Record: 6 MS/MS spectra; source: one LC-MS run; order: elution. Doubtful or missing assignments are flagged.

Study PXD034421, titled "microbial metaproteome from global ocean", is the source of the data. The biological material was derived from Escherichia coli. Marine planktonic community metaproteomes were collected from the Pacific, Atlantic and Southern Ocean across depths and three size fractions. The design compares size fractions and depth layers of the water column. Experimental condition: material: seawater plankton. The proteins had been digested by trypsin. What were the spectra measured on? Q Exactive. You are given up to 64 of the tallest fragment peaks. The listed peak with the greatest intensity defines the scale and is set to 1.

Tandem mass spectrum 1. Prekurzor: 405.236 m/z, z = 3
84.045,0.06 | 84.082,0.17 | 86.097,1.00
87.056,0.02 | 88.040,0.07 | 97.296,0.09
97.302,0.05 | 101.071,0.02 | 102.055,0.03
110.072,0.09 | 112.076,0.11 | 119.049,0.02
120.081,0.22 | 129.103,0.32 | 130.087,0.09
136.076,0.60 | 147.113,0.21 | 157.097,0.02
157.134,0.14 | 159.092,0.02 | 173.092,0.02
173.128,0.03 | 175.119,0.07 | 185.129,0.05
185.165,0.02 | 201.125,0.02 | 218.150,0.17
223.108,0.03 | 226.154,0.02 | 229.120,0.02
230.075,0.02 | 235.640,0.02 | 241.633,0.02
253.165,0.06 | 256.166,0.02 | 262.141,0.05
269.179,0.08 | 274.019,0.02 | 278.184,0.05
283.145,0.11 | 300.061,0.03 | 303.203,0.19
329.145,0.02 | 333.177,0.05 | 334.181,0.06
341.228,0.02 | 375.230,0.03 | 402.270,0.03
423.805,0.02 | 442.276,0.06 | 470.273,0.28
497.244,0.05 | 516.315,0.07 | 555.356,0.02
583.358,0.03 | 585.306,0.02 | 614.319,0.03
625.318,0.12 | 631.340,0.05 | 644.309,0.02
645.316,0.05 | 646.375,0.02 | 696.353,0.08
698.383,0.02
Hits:
1) LRAEIDNVK[Formyl]K (probable, 90%)
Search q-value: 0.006
Residues whose order the peaks leave open: L1-A3
Peak labels:
* 147.113 = y1
* 303.203 = y2
* 402.270 = y3
* 516.315 = y4
* 631.340 = y5
* 341.228 = b3
* 470.273 = b4
* 235.640 = b4^2
* 583.358 = b5
* 698.383 = b6
* 129.103 = y1-18
* 130.087 = y1-17
* 614.319 = y5-17
* 253.165 = b2-17
* 442.276 = a4
* 329.145 = internal-DNV
* 84.045 = imm(E-18)
* 84.082 = imm(K-17)
* 86.097 = imm(L/I)
* 87.056 = imm(N)
* 88.040 = imm(D)
* 102.055 = imm(E)

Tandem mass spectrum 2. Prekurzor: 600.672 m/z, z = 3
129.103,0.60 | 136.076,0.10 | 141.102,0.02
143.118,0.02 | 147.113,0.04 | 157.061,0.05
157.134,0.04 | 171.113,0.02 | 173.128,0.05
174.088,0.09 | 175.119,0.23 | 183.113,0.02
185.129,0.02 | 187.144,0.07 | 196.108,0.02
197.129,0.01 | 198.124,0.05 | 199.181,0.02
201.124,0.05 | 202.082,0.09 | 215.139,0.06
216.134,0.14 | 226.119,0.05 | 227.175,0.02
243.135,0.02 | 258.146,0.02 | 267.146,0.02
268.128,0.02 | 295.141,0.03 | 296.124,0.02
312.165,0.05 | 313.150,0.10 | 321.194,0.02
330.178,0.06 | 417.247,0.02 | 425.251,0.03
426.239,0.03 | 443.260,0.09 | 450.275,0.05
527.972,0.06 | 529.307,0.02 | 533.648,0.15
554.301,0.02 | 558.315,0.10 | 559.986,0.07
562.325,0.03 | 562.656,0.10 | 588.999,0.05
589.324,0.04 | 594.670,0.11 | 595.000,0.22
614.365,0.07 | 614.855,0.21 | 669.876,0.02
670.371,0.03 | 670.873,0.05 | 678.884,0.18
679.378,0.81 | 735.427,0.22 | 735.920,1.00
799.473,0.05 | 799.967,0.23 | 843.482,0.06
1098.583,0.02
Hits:
1) NSKIEISELNRVIQ[Deamidated]R (probable, 90%)
2) NSKIEISELN[Deamidated]RVIQR (unlikely, 5%)
Same sequence; the site is what is uncertain.
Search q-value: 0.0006
Residues whose order the peaks leave open: S7-E8, L9-V12, I13-Q14
Peak labels for the first candidate:
* 175.119 = y1
* 417.247 = y3
* 450.275 = y7^2
* 558.315 = y9^2
* 614.855 = y10^2
* 679.378 = y11^2
* 735.920 = y12^2
* 799.967 = y13^2
* 533.648 = y13^3
* 843.482 = y14^2
* 562.656 = y14^3
* 202.082 = b2
* 330.178 = b3
* 443.260 = b4
* 1098.583 = y9-17
* 670.371 = y11-18^2
* 312.165 = b3-18
* 313.150 = b3-17
* 425.251 = b4-18
* 426.239 = b4-17
* 174.088 = a2
* 594.670 = prec-18^3
* 595.000 = prec-17^3
* 173.128 = internal-IS-28
* 183.113 = internal-IS-18
* 198.124 = internal-SK-18
* 201.124 = internal-IS
* 215.139 = internal-IE-28
* 216.134 = internal-SK
* 243.135 = internal-IE

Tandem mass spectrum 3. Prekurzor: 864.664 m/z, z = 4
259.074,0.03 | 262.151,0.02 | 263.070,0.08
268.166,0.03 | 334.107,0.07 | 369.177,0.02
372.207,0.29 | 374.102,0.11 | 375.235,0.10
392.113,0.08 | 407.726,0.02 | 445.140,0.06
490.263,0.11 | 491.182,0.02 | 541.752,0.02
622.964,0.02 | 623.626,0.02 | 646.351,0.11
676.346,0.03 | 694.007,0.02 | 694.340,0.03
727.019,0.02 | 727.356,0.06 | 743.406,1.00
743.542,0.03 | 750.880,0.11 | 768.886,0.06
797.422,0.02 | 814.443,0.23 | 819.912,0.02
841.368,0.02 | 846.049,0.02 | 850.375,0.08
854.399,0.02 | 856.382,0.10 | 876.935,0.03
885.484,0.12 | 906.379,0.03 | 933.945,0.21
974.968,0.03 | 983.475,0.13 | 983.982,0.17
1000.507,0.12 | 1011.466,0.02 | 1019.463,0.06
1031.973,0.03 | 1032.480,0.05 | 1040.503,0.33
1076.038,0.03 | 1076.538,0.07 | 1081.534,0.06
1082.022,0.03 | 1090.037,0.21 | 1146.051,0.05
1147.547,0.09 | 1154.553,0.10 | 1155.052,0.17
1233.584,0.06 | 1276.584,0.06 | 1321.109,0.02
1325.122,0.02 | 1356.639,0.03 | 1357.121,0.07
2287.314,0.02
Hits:
1) KNHEEEMLALRGQTGGDVNVEM[Oxidation]DAAPGVDLSR selected as M+1 (confident, 99%)
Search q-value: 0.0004
Residues whose order the peaks leave open: K1-L8, L10-R11, G12-Q13, T14-D17, G27-V28, S31-R32
Peak labels:
* 262.151 = y2
* 375.235 = y3
* 490.263 = y4
* 646.351 = y6
* 743.406 = y7
* 372.207 = y7^2
* 814.443 = y8
* 407.726 = y8^2
* 885.484 = y9
* 1000.507 = y10
* 1147.547 = y11
* 1276.584 = y12
* 1011.466 = b8
* 541.752 = b9^2
* 676.346 = b11^2
* 768.886 = b13^2
* 933.945 = b17^2
* 622.964 = b17^3
* 983.475 = b18^2
* 1040.503 = b19^2
* 694.007 = b19^3
* 1090.037 = b20^2
* 727.019 = b20^3
* 1154.553 = b21^2
* 1321.109 = b24^2
* 1356.639 = b25^2
* 797.422 = y8-17
* 974.968 = b18-17^2
* 1031.973 = b19-17^2
* 1081.534 = b20-17^2
* 1146.051 = b21-17^2
* 263.070 = internal-M[Oxidation]D
* 334.107 = internal-M[Oxidation]DA
* 369.177 = internal-PGVD
* 374.102 = internal-EM[Oxidation]D-18
* 392.113 = internal-EM[Oxidation]D
* 491.182 = internal-VEM[Oxidation]D
* 694.340 = b19^3+i
* 727.356 = b20^3+i
* 983.982 = b18^2+i
* 1032.480 = b19-17^2+i
* 1155.052 = b21^2+i

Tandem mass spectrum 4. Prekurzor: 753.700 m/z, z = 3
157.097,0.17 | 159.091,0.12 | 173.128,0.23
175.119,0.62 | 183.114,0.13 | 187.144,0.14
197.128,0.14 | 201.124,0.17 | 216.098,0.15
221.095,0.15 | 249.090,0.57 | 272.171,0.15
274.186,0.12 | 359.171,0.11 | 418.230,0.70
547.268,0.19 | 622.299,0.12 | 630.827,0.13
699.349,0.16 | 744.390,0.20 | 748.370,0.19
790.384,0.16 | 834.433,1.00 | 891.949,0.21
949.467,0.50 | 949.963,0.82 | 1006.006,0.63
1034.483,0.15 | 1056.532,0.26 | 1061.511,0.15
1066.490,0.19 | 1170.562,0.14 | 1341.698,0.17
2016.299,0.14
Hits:
1) M[Oxidation]TLDDFRIK[Carbamidomethyl]FEMEQNLR (likely, 70%)
Peak labels:
* 175.119 = y1
* 790.384 = y6
* 1066.490 = y8
* 834.433 = y12^2
* 891.949 = y13^2
* 949.467 = y14^2
* 1006.006 = y15^2
* 1056.532 = y16^2
* 249.090 = b2
* 1034.483 = b16-17^2
* 221.095 = a2
* 949.963 = y14^2+i

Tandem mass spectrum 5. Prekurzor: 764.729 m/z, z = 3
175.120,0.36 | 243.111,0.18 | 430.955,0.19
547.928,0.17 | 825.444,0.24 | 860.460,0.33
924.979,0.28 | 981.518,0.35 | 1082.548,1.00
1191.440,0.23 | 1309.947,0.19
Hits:
1) KSDLEANVEALVEESSFLRR (likely, 80%)
2) KSDLEANVEALVEESN[Deamidated]FLKR (unlikely, 5%)
Peak labels for the first candidate:
* 175.120 = y1
* 860.460 = y15^2
* 924.979 = y16^2
* 981.518 = y17^2
* 1082.548 = y19^2

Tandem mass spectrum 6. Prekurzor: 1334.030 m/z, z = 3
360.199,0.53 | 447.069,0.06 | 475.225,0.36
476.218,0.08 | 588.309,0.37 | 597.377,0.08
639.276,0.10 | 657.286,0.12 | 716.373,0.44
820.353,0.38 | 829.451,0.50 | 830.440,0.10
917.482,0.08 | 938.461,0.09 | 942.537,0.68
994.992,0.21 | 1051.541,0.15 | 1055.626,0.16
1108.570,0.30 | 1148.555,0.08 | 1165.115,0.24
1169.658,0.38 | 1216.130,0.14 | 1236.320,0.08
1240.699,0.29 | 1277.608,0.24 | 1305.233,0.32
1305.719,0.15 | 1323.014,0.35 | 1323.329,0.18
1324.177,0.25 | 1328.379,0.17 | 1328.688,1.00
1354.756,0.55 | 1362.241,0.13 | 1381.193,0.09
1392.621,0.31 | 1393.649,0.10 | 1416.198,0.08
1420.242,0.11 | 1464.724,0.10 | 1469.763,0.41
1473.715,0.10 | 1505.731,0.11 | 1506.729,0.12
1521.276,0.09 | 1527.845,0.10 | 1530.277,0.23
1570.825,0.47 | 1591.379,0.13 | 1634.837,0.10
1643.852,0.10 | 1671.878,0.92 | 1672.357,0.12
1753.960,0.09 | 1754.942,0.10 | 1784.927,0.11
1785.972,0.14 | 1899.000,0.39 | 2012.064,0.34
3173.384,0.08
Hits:
1) DYSQYYRTIEELQNKILTATVDNANILLQIDNAR selected as M+1 (likely, 80%)
2) DYSQYYRTIEELQN[Deamidated]KILTATVDNANILLQIDNAR (unlikely, 5%)
Either deamidation, or the instrument picked a heavier isotope.
Peak labels for the first candidate:
* 360.199 = y3
* 475.225 = y4
* 588.309 = y5
* 716.373 = y6
* 829.451 = y7
* 942.537 = y8
* 1055.626 = y9
* 1169.658 = y10
* 1240.699 = y11
* 1354.756 = y12
* 1469.763 = y13
* 1671.878 = y29^2
* 1216.130 = b20^2